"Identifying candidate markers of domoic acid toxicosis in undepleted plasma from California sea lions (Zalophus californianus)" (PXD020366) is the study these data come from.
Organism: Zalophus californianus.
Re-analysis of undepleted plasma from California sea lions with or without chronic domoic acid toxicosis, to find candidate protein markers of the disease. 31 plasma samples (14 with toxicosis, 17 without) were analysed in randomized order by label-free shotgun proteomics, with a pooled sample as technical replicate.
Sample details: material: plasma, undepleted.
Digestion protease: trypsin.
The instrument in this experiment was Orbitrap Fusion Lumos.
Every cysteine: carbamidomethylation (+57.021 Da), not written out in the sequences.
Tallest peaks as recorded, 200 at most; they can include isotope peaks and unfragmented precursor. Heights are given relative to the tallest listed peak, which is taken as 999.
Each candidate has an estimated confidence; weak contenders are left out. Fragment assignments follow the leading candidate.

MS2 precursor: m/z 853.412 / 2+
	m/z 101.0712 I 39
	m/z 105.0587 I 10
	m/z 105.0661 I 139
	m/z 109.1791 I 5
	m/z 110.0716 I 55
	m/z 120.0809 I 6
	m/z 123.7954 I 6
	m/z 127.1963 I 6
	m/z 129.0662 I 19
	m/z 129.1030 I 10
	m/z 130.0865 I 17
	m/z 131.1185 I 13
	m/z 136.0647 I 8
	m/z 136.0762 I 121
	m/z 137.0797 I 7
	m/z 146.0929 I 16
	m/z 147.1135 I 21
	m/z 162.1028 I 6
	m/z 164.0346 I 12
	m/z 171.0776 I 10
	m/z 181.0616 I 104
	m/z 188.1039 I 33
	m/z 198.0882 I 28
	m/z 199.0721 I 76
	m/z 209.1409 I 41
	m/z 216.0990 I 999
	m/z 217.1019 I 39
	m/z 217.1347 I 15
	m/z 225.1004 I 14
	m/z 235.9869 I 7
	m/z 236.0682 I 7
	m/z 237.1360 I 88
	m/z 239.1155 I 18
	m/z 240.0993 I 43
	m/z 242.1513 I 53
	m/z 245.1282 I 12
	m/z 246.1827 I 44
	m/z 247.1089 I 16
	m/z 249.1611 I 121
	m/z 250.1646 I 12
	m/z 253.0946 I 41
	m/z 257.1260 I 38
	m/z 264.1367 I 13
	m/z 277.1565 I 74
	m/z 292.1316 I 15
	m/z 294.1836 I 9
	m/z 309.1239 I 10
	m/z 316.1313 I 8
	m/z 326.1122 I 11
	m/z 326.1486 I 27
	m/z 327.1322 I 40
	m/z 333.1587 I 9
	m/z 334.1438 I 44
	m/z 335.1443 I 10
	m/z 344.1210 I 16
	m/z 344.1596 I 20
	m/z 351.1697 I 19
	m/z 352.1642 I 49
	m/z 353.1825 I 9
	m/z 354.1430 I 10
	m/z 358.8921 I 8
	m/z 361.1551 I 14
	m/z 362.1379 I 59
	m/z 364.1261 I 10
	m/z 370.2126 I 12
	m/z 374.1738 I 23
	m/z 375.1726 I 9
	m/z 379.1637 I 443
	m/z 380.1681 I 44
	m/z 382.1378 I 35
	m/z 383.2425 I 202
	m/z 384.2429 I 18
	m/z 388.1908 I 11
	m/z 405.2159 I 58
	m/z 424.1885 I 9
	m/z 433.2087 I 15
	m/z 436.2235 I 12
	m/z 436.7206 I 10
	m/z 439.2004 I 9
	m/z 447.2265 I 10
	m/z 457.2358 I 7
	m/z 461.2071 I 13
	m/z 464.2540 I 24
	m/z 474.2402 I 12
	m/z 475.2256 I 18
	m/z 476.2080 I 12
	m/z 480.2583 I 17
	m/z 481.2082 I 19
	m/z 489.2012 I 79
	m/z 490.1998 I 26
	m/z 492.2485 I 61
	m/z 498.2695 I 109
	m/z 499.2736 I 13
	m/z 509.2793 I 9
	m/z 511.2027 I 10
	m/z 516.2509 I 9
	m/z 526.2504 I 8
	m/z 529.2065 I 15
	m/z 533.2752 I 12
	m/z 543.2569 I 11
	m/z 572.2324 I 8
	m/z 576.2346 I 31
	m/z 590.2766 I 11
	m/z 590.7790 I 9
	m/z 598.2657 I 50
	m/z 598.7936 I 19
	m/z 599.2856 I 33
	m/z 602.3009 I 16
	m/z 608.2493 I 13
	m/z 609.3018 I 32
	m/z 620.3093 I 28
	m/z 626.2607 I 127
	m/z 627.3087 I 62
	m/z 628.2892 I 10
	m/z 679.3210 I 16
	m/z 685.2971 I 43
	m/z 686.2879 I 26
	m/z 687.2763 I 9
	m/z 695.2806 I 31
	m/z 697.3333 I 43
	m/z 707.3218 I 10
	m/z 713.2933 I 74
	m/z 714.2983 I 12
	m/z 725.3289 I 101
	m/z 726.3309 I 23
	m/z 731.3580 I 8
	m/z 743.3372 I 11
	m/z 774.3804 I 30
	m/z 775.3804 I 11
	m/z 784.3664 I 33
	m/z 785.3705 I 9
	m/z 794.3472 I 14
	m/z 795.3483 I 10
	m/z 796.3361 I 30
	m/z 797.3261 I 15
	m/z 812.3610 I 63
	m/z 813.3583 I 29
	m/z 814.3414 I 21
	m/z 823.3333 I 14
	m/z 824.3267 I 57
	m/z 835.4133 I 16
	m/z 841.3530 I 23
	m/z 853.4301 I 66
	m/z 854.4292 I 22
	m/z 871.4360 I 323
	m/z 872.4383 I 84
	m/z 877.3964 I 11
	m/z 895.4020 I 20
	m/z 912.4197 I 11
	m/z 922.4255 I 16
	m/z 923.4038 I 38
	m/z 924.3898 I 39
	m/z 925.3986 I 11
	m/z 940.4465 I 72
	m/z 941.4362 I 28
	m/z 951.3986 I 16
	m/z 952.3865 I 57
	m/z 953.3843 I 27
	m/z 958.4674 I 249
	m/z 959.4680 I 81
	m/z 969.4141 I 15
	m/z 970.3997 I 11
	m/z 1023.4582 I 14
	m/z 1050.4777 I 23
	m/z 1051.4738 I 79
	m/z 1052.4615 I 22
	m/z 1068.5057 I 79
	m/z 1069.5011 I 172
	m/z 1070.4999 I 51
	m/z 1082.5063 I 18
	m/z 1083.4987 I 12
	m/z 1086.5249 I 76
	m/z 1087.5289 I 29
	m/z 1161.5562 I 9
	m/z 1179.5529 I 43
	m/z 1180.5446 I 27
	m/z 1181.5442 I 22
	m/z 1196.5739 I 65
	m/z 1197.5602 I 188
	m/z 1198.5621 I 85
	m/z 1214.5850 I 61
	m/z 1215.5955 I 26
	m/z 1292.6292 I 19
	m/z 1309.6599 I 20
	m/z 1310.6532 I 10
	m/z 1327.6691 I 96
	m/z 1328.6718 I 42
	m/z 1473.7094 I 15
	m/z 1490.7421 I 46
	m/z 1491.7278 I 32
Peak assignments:
y1 +K 147.1135
y2 +V 246.1827
y3 +H 383.2425
y4 +D 498.2695
y5 +E 627.3087
y6 +F 774.3804
y7 +P 871.4360
y7++ 436.2235
y8 +S 958.4674
y9 +Q 1086.5249
y10 +Q 1214.5850
y11 +L 1327.6691
y12 +Y 1490.7421
b2 +SQ 216.0990
b3 +Y 379.1637
b4 +L 492.2485
b5 +Q 620.3093
y1-H2O 129.1030
y1-NH3 130.0865
y4-H2O 480.2583
y5-H2O 609.3018
y8-NH3 941.4362
y9-NH3 1069.5011
y10-H2O 1196.5739
y10-NH3 1197.5602
y10-H2O++ 598.7936
y10-NH3++ 599.2856
y11-H2O 1309.6599
y12-NH3 1473.7094
b2-H2O 198.0882
b2-NH3 199.0721
b3-H2O 361.1551
b3-NH3 362.1379
b4-H2O 474.2402
b4-NH3 475.2256
b5-H2O 602.3009
a2 188.1039
a3 351.1697
a4 464.2540
internal HV-CO 209.1409
internal PF-CO 217.1347
internal DH-CO 225.1004
internal HV 237.1360
internal LQ 242.1513
internal PF 245.1282
internal YL-CO 249.1611
internal DH 253.0946
internal QQ 257.1260
internal QY-CO 264.1367
internal YL 277.1565
internal QY 292.1316
internal QQS-H2O 326.1486
internal QQS 344.1596
internal DHV 352.1642
internal EDH-H2O 364.1261
internal LQQ 370.2126
internal PFE 374.1738
internal EDH 382.1378
internal QYL 405.2159
internal SPFE 461.2071
internal EDHV 481.2082
internal PFED 489.2012
internal FEDH 529.2065
internal QYLQ 533.2752
internal PFEDH 626.2607
internal PFEDHV 725.3289
imm. Q 101.0712
imm. H 110.0716
imm. F 120.0809
imm. Y 136.0762
imm. Y 13C 137.0797
b2 13C 217.1019
internal YL-CO 13C 250.1646
b3 13C 380.1681
y3 13C 384.2429
internal PFED 13C 490.1998
y4 13C 499.2736
internal PFEDHV 13C 726.3309
y6 13C 775.3804
y7 13C 872.4383
y8 13C 959.4680
y9-NH3 13C 1070.4999
y9 13C 1087.5289
y10-NH3 13C 1198.5621
y10 13C 1215.5955
y11-H2O 13C 1310.6532
y11 13C 1328.6718
Top candidate: SQYLQQSPFEDHVK (99%)
Calculated monoisotopic mass: 1704.8107 Da
Share of listed intensity explained: 71%
Backbone bonds with an ion: 12 of 13
Protein match: Albumin (ALB, A0A6J2DJK1)
Position in protein: 52-65
Neutral mass: 1704.809 Da
Termini: one end was not made by the enzyme
Stretches of unproven order: S1-Q2